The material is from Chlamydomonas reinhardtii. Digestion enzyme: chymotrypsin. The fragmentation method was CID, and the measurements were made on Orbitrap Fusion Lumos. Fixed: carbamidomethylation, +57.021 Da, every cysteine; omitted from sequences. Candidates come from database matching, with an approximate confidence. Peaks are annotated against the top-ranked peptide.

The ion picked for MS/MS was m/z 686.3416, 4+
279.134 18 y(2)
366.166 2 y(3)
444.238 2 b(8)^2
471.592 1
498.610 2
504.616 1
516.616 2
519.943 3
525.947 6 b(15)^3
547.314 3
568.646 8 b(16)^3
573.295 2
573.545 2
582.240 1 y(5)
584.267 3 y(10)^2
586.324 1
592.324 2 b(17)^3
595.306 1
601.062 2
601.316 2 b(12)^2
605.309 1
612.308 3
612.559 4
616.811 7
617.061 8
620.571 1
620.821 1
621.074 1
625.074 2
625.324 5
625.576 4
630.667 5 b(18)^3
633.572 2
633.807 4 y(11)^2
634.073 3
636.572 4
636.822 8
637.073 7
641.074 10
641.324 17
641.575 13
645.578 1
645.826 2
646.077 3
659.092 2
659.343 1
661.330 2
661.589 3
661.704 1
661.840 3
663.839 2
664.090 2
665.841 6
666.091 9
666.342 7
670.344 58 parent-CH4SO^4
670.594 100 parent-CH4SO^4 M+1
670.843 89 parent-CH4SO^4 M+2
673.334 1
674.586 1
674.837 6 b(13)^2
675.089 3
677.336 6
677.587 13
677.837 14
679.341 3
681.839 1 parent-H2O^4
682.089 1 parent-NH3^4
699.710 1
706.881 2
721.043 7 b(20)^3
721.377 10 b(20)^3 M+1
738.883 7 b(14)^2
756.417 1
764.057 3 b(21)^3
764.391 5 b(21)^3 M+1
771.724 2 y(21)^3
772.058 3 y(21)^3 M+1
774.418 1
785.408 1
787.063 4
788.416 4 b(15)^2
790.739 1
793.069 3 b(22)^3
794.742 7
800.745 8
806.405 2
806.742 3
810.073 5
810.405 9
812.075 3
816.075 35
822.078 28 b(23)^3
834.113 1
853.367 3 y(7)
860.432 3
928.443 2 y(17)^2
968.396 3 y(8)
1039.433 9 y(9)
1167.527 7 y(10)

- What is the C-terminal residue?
  It is tyrosine (Y).

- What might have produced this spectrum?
  SGRETISRVTGGM(ox)KVKADRDESSPY
Assignment confidence: high